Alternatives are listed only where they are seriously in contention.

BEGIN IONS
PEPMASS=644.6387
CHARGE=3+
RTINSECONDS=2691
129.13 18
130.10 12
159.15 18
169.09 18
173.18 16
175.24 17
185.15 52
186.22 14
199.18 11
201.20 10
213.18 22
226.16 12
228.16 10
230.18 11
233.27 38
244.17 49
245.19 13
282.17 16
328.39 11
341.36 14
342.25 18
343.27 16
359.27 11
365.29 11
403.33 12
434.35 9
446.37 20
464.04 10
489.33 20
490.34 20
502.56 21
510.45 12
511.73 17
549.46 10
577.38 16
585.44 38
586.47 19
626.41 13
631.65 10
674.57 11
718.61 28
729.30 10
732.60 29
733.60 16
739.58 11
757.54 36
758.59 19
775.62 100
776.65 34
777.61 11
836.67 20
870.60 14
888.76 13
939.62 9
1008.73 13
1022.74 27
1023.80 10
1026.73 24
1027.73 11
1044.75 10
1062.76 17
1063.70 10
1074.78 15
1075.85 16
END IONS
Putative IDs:
1. SGHPC(cam)SMLSSLGSEVVER (prob. 99%)
Modified residues: carbamidomethylation on C5
Molecular formula: C78H130N24O29S2
Matched intensity: 29%
Bonds covered: 10 of 17
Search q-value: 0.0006
Precursor neutral mass: 1930.894 Da
Peak identities:
- y1, 175.24
- y3, 403.33
- y4, 502.56
- b6, 626.41
- y5, 631.65
- y6, 718.61
- b7, 757.54
- y7, 775.62
- y7 13C, 776.65
- b8, 870.60
- y8, 888.76
- b9-H2O, 939.62
- b10 or y10-H2O, 1044.75
- y10, 1062.76
- y10 13C, 1063.70

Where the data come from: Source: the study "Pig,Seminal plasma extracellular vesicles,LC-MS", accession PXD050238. Taxonomy: Sus scrofa domesticus. Conditions of this sample: strain: Yorkshire; material: seminal plasma extracellular vesicles; extract: ultracentrifugation-isolated vesicles, urea lysis, FASP trypsin digest. Proteins were proteolysed with trypsin. Acquisition: HCD on Orbitrap Fusion. Low-resolution MS/MS; allow 0.5 m/z on fragment masses.